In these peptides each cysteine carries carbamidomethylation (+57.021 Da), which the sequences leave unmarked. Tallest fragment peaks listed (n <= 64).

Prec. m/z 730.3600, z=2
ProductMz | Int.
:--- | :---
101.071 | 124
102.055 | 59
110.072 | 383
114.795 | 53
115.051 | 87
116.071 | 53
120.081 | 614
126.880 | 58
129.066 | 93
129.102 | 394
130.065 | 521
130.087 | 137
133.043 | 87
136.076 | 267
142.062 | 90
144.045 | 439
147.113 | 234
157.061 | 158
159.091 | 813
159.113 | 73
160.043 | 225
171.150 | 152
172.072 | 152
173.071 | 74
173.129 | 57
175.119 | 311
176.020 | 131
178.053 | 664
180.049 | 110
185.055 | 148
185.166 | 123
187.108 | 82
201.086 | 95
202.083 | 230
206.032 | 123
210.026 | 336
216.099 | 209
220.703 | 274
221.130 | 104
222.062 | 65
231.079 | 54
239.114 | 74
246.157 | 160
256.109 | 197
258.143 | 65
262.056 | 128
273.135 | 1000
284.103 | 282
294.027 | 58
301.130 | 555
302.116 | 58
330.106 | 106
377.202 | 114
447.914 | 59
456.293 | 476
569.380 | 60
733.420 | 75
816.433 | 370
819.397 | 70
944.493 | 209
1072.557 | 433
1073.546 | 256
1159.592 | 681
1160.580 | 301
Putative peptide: NWSGAQSCLPLAR (99%)
Mods: only the fixed ones | Formula: C62H98N20O19S | Mass error: +1.1 ppm | Backbone bonds with an ion: 8 of 12 | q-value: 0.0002 | Neutral mass: 1458.705 Da
Ion assignments: 175.119: y1 +R | 246.157: y2 +A | 456.293: y4 +PL | 569.380: y5 +L | 816.433: y7 +SC | 944.493: y8 +Q | 1072.557: y10 +GA | 1159.592: y11 +S | 301.130: b2 +NW | 284.103: b2-NH3 | 273.135: a2 | 216.099: internal-SGA | 101.071: imm(Q) | 133.043: imm(C(cam)) | 159.091: imm(W)

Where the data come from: The digestion used trypsin. These spectra were measured on Orbitrap Fusion. Processing: isotope clusters collapsed and converted to charge 1; other peaks left as measured.